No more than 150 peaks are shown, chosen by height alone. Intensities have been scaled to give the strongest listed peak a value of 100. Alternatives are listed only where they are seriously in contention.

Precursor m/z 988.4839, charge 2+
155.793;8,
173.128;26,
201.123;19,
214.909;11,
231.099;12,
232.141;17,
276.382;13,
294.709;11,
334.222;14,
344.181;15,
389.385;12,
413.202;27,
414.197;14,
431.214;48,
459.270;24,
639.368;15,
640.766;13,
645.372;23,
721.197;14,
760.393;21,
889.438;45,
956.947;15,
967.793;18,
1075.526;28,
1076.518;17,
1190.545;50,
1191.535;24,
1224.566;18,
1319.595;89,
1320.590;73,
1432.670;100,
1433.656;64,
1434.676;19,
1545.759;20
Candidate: TVTEILEDWEDSVNIGR
Posterior probability: 99%
Mods: none
Monoisotopic mass: 1974.9535 Da
Precursor mass error: -0.1 ppm
Explained intensity: 70%
Cleavages seen: 11 of 16
Observed mass: 1974.953 Da
Labelled peaks:
- y2 +GR, 232.14
- y4 +NI, 459.27
- y6 +SV, 645.37
- y7 +D, 760.39
- y8 +E, 889.44
- y9 +W, 1075.53
- y10 +D, 1190.55
- y11 +E, 1319.60
- y12 +L, 1432.67
- y13 +I, 1545.76
- b2 +TV, 201.12
- b4 +TE, 431.21
- b4-H2O, 413.20
- b6-H2O, 639.37
- a2, 173.13
- int TE, 231.10
- int TEI, 344.18
- y11 isotope, 1320.59

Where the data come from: Derived from Homo sapiens. Experimental condition: run type: fraction series; strain: Hep3B; material: cells; health: hepatocellular carcinoma; method: Q Exactive, data-dependent LC-MS/MS; fraction: fraction 4. Acquired with HCD fragmentation.